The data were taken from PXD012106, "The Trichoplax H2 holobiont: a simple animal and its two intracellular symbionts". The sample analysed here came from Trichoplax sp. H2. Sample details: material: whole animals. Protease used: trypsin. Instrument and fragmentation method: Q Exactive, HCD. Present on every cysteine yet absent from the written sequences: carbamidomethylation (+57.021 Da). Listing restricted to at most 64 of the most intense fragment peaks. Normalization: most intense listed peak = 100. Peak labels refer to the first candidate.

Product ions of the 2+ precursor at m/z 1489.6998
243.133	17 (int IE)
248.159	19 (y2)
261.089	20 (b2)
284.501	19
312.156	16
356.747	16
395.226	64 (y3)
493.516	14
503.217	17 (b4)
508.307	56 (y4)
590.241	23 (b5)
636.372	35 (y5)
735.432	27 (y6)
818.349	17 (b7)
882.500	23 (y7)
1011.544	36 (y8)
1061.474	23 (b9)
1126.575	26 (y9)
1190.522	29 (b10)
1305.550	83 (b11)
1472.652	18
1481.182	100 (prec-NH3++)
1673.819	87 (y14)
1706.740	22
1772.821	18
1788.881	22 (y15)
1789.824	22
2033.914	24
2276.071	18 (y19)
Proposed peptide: EMIESIDKDEN[+0.9840]GTIEFDEFVQLFTK
Match confidence: near certain
Modified residues: deamidation on N11; Theoretical neutral mass: 2977.3791 Da; Bonds covered: 16 of 24; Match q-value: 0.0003; Source protein: Fimbrin (TRIADDRAFT_59479, B3S5U5); Residues: 53-77; Observed mass: 2977.385 Da